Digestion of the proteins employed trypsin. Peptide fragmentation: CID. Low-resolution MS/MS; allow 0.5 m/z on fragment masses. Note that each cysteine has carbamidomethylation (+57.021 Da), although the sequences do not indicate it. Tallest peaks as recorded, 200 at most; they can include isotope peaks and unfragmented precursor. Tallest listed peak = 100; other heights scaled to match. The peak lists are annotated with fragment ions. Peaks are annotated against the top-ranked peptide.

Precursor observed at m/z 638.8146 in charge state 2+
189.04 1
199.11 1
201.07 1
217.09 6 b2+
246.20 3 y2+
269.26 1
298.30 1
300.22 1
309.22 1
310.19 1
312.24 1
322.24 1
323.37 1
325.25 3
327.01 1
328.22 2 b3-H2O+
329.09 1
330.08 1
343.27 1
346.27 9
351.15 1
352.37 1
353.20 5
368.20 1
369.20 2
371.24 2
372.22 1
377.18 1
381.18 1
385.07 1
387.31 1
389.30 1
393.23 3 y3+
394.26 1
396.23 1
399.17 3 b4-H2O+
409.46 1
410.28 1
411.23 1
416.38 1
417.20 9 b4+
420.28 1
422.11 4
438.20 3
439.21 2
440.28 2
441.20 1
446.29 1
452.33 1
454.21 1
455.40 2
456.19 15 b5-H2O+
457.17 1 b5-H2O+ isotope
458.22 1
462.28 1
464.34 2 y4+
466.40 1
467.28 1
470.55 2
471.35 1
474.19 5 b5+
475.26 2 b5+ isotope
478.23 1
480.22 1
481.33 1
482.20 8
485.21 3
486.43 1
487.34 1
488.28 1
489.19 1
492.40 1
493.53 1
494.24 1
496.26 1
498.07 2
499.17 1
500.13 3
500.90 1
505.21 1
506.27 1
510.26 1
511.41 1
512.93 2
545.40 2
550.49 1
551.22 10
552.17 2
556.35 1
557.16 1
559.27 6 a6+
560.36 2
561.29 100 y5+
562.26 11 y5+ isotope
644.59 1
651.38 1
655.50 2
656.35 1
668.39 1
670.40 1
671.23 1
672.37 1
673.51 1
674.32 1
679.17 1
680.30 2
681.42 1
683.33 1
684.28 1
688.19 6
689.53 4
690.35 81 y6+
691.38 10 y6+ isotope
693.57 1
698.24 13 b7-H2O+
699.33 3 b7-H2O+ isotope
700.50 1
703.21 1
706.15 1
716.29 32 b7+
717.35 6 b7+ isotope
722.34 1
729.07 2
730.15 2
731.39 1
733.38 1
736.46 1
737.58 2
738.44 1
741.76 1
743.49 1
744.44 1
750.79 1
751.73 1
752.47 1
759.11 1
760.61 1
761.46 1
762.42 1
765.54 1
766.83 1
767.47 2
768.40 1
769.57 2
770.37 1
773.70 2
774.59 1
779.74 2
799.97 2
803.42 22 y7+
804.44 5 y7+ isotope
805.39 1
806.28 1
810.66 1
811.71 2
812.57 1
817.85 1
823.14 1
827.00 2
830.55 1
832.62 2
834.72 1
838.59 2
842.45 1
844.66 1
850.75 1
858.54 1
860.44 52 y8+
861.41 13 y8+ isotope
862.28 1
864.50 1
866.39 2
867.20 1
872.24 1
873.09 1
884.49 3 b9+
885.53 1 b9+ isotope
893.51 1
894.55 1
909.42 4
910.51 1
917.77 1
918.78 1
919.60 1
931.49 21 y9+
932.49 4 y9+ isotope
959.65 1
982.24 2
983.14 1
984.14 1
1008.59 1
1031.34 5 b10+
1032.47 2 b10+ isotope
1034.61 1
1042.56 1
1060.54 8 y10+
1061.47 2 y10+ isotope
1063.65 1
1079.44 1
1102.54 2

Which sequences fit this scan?
  SEEAGLEPAFAR (99%)

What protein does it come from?
Nucleotide-utilizing enzyme (cinA, Q6MNP3, Bdellovibrio bacteriovorus), residues 109 to 120.

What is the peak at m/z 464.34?
At m/z 464.34: y4+, corresponding to the last 4 residues (AFAR), charge 1+.

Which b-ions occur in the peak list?
b2, b4, b5, b7, b9 and b10.